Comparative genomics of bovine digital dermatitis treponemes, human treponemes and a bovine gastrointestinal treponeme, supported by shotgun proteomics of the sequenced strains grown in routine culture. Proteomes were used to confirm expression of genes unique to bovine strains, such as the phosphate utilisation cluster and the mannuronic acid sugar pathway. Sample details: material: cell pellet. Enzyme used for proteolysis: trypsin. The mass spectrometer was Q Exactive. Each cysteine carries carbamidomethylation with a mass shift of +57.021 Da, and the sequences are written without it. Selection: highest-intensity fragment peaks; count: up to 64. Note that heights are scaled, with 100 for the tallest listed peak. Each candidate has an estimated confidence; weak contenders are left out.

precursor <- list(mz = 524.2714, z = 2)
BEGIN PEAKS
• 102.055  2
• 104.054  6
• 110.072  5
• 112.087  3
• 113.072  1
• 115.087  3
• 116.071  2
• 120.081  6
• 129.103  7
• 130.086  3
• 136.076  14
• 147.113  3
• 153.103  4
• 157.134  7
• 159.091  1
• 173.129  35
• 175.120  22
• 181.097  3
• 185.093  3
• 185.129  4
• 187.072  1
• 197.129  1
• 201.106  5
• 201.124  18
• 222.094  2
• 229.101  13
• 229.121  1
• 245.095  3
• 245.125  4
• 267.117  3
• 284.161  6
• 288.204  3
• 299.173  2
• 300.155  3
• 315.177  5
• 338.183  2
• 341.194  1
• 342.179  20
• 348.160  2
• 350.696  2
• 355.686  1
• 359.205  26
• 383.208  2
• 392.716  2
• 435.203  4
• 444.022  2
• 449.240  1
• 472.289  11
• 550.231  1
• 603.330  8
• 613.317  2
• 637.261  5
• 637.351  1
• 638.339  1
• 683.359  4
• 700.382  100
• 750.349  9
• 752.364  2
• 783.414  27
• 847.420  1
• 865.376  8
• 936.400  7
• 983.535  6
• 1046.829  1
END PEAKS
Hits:
1) SLM(+15.99)PMIPSR (99%)
Chemical formula: C44H78N12O13S2; Monoisotopic mass: 1046.5253 Da; Explained intensity: 63%; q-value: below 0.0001; Protein match: Polyribonucleotide nucleotidyltransferase (pnp, A0AA87NT67); Precursor neutral mass: 1046.528 Da
Peak annotations:
y1	175.120
y3	359.205
y4	472.289
y5	603.330
y6	700.382
y6^2+	350.696
y7	847.420
b2	201.124
b3	348.160
y2-NH3	245.125
y3-H2O	341.194
y3-NH3	342.179
y6-NH3	683.359
b3-CH4SO	284.161
a2	173.129
int. PS	185.093
int. PM-CO	201.106
int. PM	229.101
int. M(+15.99)P	245.095
immonium M	104.054
immonium R-NH3	112.087
Looks chimeric with: IADLSDMER (2+), giving b2 185.129, b3 300.155, y3 435.203, y4 550.231, y5 637.261, y6 750.349, y7 865.376